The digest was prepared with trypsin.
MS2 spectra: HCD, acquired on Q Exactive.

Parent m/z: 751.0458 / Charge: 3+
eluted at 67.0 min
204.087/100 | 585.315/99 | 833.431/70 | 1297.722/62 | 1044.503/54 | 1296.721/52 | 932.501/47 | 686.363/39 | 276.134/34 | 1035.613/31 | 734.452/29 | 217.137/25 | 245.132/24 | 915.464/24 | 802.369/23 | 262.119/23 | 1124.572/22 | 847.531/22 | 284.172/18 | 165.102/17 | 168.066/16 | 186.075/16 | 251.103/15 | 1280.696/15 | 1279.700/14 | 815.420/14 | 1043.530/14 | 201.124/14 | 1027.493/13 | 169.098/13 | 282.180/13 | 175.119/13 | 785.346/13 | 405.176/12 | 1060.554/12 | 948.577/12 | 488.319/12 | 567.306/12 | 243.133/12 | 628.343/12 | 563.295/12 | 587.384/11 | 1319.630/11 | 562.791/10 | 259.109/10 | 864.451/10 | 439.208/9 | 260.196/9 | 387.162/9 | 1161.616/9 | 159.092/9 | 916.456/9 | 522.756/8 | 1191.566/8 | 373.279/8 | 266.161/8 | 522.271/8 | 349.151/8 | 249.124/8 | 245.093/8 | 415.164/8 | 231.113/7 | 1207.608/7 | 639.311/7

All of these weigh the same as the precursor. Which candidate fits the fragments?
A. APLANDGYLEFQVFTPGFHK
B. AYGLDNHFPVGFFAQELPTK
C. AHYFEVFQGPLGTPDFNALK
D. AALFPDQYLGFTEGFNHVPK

Choice A, APLANDGYLEFQVFTPGFHK.

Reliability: firm
Peak assignments:
y5: 585.315
y7: 833.431
b10: 1044.503
y8: 932.501
y6: 686.363
b9: 915.464
b8: 802.369
y2: 284.172
y7-H2O: 815.420
y9-NH3: 1043.530
b2: 169.098
b3: 282.180
b8-NH3: 785.346
EFQ internal: 405.176
y9: 1060.554
b12: 1319.630
PGFH internal: 439.208
b11: 1191.566
y2-H2O: 266.161
y9-NH3++: 522.271
b7: 639.311